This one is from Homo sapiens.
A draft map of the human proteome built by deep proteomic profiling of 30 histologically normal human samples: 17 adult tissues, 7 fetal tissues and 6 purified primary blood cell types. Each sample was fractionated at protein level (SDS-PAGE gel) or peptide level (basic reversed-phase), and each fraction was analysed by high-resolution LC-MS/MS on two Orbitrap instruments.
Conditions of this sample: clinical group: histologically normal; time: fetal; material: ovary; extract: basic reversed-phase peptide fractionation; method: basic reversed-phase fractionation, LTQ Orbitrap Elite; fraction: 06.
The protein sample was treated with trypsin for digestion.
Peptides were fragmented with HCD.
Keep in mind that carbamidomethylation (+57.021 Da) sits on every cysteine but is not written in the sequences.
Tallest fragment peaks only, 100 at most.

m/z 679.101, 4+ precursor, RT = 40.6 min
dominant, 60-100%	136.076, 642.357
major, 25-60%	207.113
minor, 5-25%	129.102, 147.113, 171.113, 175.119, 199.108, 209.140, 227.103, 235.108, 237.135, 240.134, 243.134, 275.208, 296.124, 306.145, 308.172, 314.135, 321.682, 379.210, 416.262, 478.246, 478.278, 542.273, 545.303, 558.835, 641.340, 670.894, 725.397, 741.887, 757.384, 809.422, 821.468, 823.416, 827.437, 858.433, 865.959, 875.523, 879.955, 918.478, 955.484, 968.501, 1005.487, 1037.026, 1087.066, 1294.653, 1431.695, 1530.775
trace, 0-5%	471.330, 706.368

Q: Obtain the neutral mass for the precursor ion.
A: The expression (m/z − 1.00728) × 4 evaluates to 2712.375 Da.

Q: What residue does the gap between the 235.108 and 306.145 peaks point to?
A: The two peaks differ by 71.037; this matches alanine (A), residue mass 71.037.

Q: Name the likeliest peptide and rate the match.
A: YAAVHVHTNAARQPELPTDPEGALR - high

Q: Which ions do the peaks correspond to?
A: 642.36 y(6), 136.08 immonium Y, 207.11 a(2), 823.42 b(15) 2+, 1037.03 y(19) 2+, 321.68 y(6) 2+, 416.26 y(4), 235.11 b(2), 308.17 int(AVH), 955.48 y(9), 757.38 y(7), 175.12 y(1), 237.14 int(VH), 968.50 y(18) 2+, 478.25 y(9) 2+, 545.30 y(5), 306.15 b(3), 641.34 b(6), 199.11 int(PT), 879.96 b(16) 2+, 209.14 int(VH-CO), 542.27 b(5), 314.14 int(PTD), 858.43 y(8), 296.12 int(PTD-H2O), 227.10 int(PE), 171.11 int(AV), 1294.65 y(12), 379.21 int(AAVH), 243.13 int(EL)

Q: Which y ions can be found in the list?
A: y1, y4, y5, y6, y7, y8, y9, y12, y18 and y19.

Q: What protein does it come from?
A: Protein phosphatase 1F (PPM1F, P49593), residues 208 to 232.

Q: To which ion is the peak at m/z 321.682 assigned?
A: m/z 321.682: y(6) 2+, the last 6 residues (PEGALR), charge 2+.

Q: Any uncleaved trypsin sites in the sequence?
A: Cleavage was missed after R12, for a total of 1.